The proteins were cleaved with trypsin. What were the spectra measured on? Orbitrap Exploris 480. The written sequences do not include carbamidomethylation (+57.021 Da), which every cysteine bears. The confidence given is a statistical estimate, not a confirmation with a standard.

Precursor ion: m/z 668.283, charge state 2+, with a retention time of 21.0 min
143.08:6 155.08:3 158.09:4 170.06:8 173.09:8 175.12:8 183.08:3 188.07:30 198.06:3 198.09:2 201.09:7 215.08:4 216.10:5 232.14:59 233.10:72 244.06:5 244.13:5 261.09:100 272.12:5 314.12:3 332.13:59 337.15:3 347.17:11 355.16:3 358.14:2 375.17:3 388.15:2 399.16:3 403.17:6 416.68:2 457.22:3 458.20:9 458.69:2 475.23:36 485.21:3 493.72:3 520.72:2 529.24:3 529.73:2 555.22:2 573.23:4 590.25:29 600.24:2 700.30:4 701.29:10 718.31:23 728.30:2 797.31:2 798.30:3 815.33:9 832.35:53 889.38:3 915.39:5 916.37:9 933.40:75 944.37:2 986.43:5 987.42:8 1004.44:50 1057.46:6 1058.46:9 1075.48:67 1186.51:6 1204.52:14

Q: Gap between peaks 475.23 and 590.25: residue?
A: Delta = 115.02; match: aspartate (D) (residue mass 115.03).

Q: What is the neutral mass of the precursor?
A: Using (m/z − 1.00728) × 2, the mass is 1334.551 Da.

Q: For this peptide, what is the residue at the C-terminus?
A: Arginine, i.e. R.

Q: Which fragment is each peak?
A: b2 at 261.09, y8 at 933.40, a2 at 233.10, y10 at 1075.48, b3 at 332.13, y2 at 232.14, y7 at 832.35, y9 at 1004.44, y4 at 475.23, y5 at 590.25, y6 at 718.31, y11 at 1204.52, y3 at 347.17, y6-NH3 at 701.29, y7-NH3 at 815.33, y8-NH3 at 916.37, y4-NH3 at 458.20, y10-NH3 at 1058.46, y1 at 175.12, y9-NH3 at 987.42, internal AT at 173.09, internal EA at 201.09, internal AA at 143.08, y10-H2O at 1057.46, b4 at 403.17, y11-H2O at 1186.51, internal AAT at 244.13, y9-H2O at 986.43, y8-H2O at 915.39, internal TN at 216.10, internal EAA at 272.12, y6-H2O at 700.30, y1-NH3 at 158.09, y5-NH3 at 573.23, internal AT-H2O at 155.08, b3-H2O at 314.12, y9-H2O++ at 493.72, y10-H2O++ at 529.24, a4 at 375.17, internal EA-H2O at 183.08, y4-H2O at 457.22, y8-NH3++ at 458.69, y7++ at 416.68, y10-NH3++ at 529.73, b6-H2O at 600.24, internal TN-H2O at 198.09, internal NQD at 358.14, b7-H2O at 728.30

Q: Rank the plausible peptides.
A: MEAATNQDQDGR
Confidence: confident
Alternative assignments: n/a

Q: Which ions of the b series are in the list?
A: b2, b3 and b4.

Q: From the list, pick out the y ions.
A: y1, y2, y3, y4, y5, y6, y7, y8, y9, y10 and y11.

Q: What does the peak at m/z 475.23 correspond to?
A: Ion: y4. m/z: 475.23. Corresponds to the last 4 residues (QDGR), charge 1+.

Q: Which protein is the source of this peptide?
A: Volume-regulated anion channel subunit LRRC8D (LRRC8D, Q7L1W4, Homo sapiens), residues 82 to 93.